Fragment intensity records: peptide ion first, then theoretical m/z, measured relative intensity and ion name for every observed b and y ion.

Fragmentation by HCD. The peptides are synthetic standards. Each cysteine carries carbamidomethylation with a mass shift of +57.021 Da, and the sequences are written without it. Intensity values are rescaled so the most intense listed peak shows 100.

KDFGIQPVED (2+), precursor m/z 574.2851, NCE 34
<pre>
(134.0448 32) = y1
(244.1292 14) = b2
(263.0874 21) = y2
(281.1552 1) = b5 2+
(345.1845 21) = b6 2+
(362.1558 5) = y3
(391.1976 8) = b3
(393.7109 10) = b7 2+
(448.2191 13) = b4
(459.2086 37) = y4
(561.3031 52) = b5
(587.2672 3) = y5
(689.3617 100) = b6
(786.4145 5) = b7
(885.4828 22) = b8
(1014.5255 3) = b9
</pre>

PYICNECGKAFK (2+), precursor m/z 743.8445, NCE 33
<pre>
(147.1128 16) = y1
(261.1234 100) = b2
(294.1812 14) = y2
(365.2183 14) = y3
(374.2074 15) = b3
(534.2381 8) = b4
(550.3348 8) = y5
(557.2444 12) = y9 2+
(597.2575 4) = b10 2+
(613.7864 15) = y10 2+
(648.2810 3) = b5
(695.3181 12) = y11 2+
(710.3654 13) = y6
(777.3236 4) = b6
(839.4080 9) = y7
(953.4509 21) = y8
(1113.4816 52) = y9
(1122.4707 4) = b9
(1193.5078 5) = b10
(1226.5657 38) = y10
(1389.6290 10) = y11
</pre>

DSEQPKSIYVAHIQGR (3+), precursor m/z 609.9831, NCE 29
<pre>
(175.1190 4) = y1
(203.0663 19) = b2
(232.1404 6) = y2
(305.6746 41) = y5 2+
(332.1089 12) = b3
(341.1932 23) = y6 2+
(360.1990 31) = y3
(390.7274 9) = y7 2+
(460.1674 8) = b4
(472.2591 8) = y8 2+
(473.2831 52) = y4
(524.7509 9) = b9 2+
(528.8011 3) = y9 2+
(557.2202 1) = b5
(572.3171 16) = y10 2+
(574.2852 5) = b10 2+
(609.8037 36) = b11 2+
(636.3646 11) = y11 2+
(678.3331 19) = b12 2+
(681.3791 52) = y6
(684.8909 100) = y12 2+
(734.8752 5) = b13 2+
(748.9202 4) = y13 2+
(772.3472 6) = b7
(780.4475 16) = y7
(798.9045 2) = b14 2+
(813.4415 6) = y14 2+
(827.4152 2) = b15 2+
(885.4312 16) = b8
(943.5108 12) = y8
(1048.4945 21) = b9
(1056.5948 3) = y9
(1143.6270 9) = y10
(1147.5630 5) = b10
(1218.6001 11) = b11
</pre>

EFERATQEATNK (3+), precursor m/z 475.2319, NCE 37
<pre>
(131.0815 2) = y2 2+
(147.1128 57) = y1
(261.1557 100) = y2
(277.1183 5) = b2
(362.2034 75) = y3
(433.2405 79) = y4
(509.7674 7) = y9 2+
(562.2831 58) = y5
(574.2888 10) = y10 2+
(633.2991 6) = b5
(647.8229 5) = y11 2+
(690.3417 14) = y6
(734.3468 13) = b6
(791.3893 2) = y7
(862.4053 11) = b7
(991.4479 2) = b8
</pre>